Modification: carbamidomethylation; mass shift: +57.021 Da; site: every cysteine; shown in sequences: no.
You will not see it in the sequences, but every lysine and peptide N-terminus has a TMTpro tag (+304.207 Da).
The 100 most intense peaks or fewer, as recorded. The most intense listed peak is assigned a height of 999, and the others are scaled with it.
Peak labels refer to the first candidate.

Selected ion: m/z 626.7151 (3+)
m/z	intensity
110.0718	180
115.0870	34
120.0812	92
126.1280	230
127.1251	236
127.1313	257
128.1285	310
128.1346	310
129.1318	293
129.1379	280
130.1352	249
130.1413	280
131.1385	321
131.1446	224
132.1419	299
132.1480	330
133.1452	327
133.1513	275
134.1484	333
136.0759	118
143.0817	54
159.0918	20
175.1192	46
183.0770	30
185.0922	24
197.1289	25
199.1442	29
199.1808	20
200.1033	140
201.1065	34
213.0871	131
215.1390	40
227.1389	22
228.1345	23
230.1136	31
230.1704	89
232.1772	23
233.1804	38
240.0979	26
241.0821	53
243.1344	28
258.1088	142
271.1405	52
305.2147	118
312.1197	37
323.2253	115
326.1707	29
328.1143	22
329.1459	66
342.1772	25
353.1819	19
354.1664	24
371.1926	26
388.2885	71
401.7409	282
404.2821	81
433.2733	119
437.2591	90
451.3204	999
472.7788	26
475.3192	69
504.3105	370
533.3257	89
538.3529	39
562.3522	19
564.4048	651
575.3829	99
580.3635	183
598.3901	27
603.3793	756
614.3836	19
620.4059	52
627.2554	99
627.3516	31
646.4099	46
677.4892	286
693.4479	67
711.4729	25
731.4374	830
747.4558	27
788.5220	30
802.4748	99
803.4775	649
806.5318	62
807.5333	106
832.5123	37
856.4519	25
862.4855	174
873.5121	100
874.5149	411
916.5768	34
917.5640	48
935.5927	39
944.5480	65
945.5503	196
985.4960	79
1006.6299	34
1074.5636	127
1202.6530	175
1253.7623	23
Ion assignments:
y1 451.3204
y2 564.4048
y3 677.4892
y4 806.5318
b1 433.2733
b2 504.3105
b3 603.3793
b4 731.4374
b5 802.4748
b6 873.5121
b7 944.5480
y4-H2O 788.5220
y5-H2O 916.5768
y5-NH3 917.5640
a3 575.3829
internal-AA-CO 115.0870
internal-AA 143.0817
internal-QA 200.1033
internal-EL-CO 215.1390
internal-VQ 228.1345
internal-QE-CO 230.1136
internal-QE-H2O 240.0979
internal-EL 243.1344
internal-QE 258.1088
internal-QAA 271.1405
internal-AQE 329.1459
internal-QAAA 342.1772
internal-QEL-H2O 353.1819
internal-QEL 371.1926
cleaved tag 305.2147
reporter 126.1280
reporter 127.1251
reporter 127.1313
reporter 128.1285
reporter 128.1346
reporter 129.1318
reporter 129.1379
reporter 130.1352
reporter 130.1413
reporter 131.1385
reporter 131.1446
reporter 132.1419
reporter 132.1480
reporter 133.1452
reporter 133.1513
reporter 134.1484
internal-QA 13C 201.1065
Potential peptides:
- QAVQAAAQELLK - almost certain
Molecular formula: C71[13C]14H146N18[15N]4O24; Theoretical neutral mass: 1877.1231 Da; Error: +0.2 ppm; Matched intensity: 68%; Source protein: Aspartyl aminopeptidase (DNPEP, A0A9F2NNV5); Precursor neutral mass: 1877.123 Da; Residues the ladder does not order: none

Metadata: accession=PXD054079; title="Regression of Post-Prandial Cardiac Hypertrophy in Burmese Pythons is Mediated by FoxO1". Organism: Python bivittatus. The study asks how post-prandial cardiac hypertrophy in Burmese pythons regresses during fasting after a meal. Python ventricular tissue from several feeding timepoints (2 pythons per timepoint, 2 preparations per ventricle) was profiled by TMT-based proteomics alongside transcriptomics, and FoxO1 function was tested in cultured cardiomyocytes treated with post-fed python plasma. Recorded for this sample: material: heart ventricle tissue; mixed: pooled feeding timepoints (TMT multiplex). Proteins were cut into peptides with trypsin. Acquisition instrument: Q Exactive HF-X. Peaks come from MaxQuant's processed lists, in which most multiply charged fragments are given as 1+.